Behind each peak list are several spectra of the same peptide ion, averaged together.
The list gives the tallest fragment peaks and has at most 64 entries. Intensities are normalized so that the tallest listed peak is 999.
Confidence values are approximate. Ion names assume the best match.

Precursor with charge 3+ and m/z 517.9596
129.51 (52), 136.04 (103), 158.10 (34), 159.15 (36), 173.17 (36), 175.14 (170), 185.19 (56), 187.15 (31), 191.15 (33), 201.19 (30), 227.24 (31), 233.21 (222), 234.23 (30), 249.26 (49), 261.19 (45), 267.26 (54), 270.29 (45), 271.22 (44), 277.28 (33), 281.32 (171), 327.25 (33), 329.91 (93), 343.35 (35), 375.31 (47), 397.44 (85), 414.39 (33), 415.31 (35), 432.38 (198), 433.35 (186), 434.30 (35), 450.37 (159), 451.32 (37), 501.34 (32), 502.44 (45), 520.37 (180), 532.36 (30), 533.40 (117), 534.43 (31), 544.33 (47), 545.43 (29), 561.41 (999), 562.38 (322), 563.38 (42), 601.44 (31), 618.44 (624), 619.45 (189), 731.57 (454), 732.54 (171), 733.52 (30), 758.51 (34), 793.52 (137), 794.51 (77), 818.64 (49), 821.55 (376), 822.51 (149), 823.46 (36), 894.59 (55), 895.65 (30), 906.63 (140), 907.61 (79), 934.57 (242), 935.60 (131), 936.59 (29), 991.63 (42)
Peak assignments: y1 +R at 175.14, y3 +SI at 375.31, y4 +G at 432.38, y6 +VS at 618.44, y7 +L at 731.57, y8 +Y at 894.59, y9 +P at 991.63, b4 at 561.41, b4²⁺ at 281.32, b5²⁺ +P at 329.91, b6 +Y at 821.55, b7 +L at 934.57, y4-H2O at 414.39, y5-H2O at 501.34, y6-NH3 at 601.44, b4-NH3 at 544.33, a4 at 533.40, a6 at 793.52, a7 at 906.63, b4 iso1 at 562.38, y6 iso1 at 619.45, y7 iso1 at 732.54, b6 iso1 at 822.51, y8 iso1 at 895.65, b7 iso1 at 935.60
Leading candidate: RLYQPYLVSGSIR - near certain
Bonds covered: 7 of 12; Stretches of unproven order: R1-Q4, V8-S9, S11-I12

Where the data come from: Origin (species): Zea mays. Fragmentation by HCD. The fragment scans are low resolution (about ±0.5 m/z).